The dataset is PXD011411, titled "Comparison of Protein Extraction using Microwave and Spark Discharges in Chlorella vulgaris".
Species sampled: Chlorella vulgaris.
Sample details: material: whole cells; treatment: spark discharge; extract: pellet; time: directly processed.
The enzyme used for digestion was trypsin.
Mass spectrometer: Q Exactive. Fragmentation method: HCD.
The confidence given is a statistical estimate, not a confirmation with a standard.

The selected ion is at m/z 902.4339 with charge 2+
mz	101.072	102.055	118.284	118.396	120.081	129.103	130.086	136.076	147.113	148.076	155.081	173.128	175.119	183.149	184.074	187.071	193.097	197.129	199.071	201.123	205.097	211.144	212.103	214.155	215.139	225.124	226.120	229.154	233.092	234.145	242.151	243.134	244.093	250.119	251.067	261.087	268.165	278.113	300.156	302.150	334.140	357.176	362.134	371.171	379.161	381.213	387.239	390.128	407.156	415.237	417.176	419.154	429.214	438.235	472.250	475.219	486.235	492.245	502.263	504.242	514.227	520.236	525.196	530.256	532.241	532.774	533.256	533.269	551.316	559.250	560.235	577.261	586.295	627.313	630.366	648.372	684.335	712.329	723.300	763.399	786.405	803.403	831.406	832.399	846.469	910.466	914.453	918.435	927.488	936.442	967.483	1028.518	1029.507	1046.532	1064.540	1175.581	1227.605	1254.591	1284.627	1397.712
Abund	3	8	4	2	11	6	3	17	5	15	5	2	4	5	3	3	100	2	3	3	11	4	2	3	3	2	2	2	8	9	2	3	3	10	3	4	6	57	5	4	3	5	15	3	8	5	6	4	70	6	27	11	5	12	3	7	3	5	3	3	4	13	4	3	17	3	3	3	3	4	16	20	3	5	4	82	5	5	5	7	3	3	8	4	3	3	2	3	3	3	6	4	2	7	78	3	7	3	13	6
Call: (cam)-YGELGYPGFDPLGFSK - 60%
Measured neutral mass: 1802.853 Da
Marked peaks: 102.06: immonium E, 120.08: immonium F, 129.10: y(1)-H2O, 130.09: y(1)-NH3, 136.08: immonium Y, 147.11: y(1), 155.08: internal PG, 183.15: internal PL-CO, 187.07: internal GE, 193.10: a(1), 205.10: internal GF, 211.14: internal PL, 215.14: internal EL-CO, 225.12: internal EL-H2O, 234.15: y(2), 243.13: internal EL, 250.12: a(2), 268.17: internal PLG, 278.11: b(2), 300.16: internal GEL, 302.15: internal PGF, 357.18: internal GELG, 379.16: a(3), 381.21: y(3), 407.16: b(3), 415.24: internal PLGF, 417.18: internal PGFD, 438.24: y(4), 492.25: a(4), 502.26: internal PLGFS, 514.23: internal PGFDP, 520.24: b(4), 532.77: y(10)++, 551.32: y(5), 559.25: b(5)-H2O, 577.26: b(5), 627.31: internal PGFDPL, 630.37: y(6)-H2O, 648.37: y(6), 763.40: y(7), 910.47: y(8), 967.48: y(9), 1046.53: y(10)-H2O, 1064.54: y(10), 1227.61: y(11), 1284.63: y(12), 1397.71: y(13)